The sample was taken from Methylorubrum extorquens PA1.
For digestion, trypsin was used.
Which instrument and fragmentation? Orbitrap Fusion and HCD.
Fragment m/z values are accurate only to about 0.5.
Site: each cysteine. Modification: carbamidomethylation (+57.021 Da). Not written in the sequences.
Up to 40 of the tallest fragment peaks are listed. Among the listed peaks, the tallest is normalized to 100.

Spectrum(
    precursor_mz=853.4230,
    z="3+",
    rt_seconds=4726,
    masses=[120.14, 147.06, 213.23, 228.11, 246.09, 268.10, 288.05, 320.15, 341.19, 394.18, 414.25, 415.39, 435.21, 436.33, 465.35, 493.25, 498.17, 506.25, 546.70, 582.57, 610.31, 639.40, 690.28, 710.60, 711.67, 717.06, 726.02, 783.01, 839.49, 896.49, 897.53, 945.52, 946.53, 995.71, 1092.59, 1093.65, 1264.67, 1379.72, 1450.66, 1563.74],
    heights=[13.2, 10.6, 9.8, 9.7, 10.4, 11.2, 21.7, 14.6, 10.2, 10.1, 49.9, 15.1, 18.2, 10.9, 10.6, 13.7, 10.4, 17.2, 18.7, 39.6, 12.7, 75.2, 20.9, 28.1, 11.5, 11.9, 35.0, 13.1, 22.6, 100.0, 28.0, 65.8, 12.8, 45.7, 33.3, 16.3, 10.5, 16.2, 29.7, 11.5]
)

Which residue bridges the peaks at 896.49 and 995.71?
For a gap of 99.22, the match is valine (V), with residue mass 99.07.

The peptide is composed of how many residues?
26 amino acid residues.

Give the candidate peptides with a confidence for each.
(pyro)-QGLATRGDYFGDDALVGEAGPAPAVK (99%)

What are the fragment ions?
immonium F = 120.14, y1 = 147.06, y2-18 or b5^2 = 228.11, y2 = 246.09, y7^2 = 320.15, y4 = 414.25, y4+i = 415.39, b10^2 = 546.70, y6 = 582.57, b6 = 610.31, y7 = 639.40, b13^2 = 690.28, y8 = 710.60, y8+i = 711.67, b14-18^2 = 717.06, b14^2 = 726.02, y9 = 839.49, y10 = 896.49, y10+i = 897.53, b9 = 945.52, y11 = 995.71, b10 = 1092.59, b10+i = 1093.65, b12 = 1264.67, b13 = 1379.72, b14 = 1450.66, b15 = 1563.74

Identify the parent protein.
Cyclic nucleotide-binding protein (BK022_21830, A0A1S1P1D7), residues 143 to 168 (other genes whose proteins hold it: 1).

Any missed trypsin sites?
1 skipped, after R6.

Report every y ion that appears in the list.
y1, y2, y4, y6, y7, y8, y9, y10 and y11.

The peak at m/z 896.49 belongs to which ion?
At m/z 896.49: y10, corresponding to the last 10 residues (GEAGPAPAVK), charge 1+.